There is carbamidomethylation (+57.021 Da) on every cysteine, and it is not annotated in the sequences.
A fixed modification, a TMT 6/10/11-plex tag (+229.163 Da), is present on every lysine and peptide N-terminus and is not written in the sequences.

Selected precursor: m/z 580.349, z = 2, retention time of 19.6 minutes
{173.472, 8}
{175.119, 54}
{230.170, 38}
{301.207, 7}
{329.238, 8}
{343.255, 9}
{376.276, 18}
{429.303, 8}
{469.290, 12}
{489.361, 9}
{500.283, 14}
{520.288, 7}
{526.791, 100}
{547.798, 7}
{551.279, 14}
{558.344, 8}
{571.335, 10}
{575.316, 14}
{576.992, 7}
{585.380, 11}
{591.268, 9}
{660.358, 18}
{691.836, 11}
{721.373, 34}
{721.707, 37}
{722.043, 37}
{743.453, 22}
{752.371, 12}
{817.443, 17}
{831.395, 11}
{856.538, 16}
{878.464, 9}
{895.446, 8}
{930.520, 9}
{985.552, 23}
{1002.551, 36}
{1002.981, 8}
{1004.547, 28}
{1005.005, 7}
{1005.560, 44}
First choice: LLETGIER, 95%
Chemical formula: C48[13C]4H91N12[15N]O16 | Theoretical neutral mass: 1158.6811 Da | Intensity explained: 24% | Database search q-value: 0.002 | From protein: protein-serine/threonine phosphatase (CHLRE_04g218150v5, A0A2K3DU16) | Protein positions: 304-311 | Protein's organism: Chlamydomonas reinhardtii
Marked peaks: 175.119 is y_1, 575.316 is y_5, 817.443 is y_7, 343.255 is b_1, 585.380 is b_3, 743.453 is b_5, 856.538 is b_6, 230.170 is cleaved tag

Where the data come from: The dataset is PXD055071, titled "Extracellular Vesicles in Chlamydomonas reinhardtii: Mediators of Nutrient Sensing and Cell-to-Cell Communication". Taxonomy: Chlamydomonas reinhardtii. Experimental condition: material: extracellular vesicles from culture medium. Digestion enzyme: trypsin. Fragmentation by HCD; spectra measured on Orbitrap Fusion.